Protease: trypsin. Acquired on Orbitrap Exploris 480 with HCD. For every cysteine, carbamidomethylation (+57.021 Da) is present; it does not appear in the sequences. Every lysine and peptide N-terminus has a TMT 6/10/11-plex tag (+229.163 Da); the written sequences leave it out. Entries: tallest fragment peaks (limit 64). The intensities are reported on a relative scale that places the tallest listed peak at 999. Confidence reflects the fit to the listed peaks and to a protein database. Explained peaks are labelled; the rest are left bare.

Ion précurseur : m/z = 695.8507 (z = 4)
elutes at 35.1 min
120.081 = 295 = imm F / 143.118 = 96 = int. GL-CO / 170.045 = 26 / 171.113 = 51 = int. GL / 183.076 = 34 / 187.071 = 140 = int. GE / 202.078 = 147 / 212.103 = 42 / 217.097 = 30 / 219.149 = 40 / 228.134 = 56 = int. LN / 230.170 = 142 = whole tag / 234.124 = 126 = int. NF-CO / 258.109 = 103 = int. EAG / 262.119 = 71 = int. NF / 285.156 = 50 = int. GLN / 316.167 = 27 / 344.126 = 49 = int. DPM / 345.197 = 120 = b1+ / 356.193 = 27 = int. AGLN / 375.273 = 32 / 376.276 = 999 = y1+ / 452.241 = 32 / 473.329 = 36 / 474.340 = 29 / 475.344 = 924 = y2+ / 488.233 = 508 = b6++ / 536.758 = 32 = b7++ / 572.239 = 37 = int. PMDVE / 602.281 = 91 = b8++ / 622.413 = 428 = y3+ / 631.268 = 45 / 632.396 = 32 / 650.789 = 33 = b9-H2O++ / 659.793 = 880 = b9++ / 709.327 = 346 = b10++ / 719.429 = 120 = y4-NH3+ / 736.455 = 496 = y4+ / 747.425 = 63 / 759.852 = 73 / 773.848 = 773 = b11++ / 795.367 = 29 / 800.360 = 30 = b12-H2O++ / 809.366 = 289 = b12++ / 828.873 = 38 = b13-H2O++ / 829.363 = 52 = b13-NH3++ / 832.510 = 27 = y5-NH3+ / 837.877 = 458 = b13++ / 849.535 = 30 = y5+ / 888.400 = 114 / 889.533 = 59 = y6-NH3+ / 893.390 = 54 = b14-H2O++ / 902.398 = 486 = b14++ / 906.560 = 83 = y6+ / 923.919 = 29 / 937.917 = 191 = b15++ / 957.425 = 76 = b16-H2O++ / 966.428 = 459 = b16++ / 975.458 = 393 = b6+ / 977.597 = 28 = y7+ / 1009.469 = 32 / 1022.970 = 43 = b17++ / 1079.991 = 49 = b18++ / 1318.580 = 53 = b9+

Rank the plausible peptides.
DTREEDPMDVEAGEAGLNFVK (0.99)

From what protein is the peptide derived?
Succinate--CoA ligase [ADP-forming] subunit beta (sucC, A0A1Z3W4L7, Chryseobacterium indologenes), residues 243 to 263; it is shared, with other genes numbering 1.

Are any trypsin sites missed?
Yes, 1: after R3.

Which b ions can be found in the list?
b1, b6, b7, b8, b9, b10, b11, b12, b13, b14, b15, b16, b17 and b18.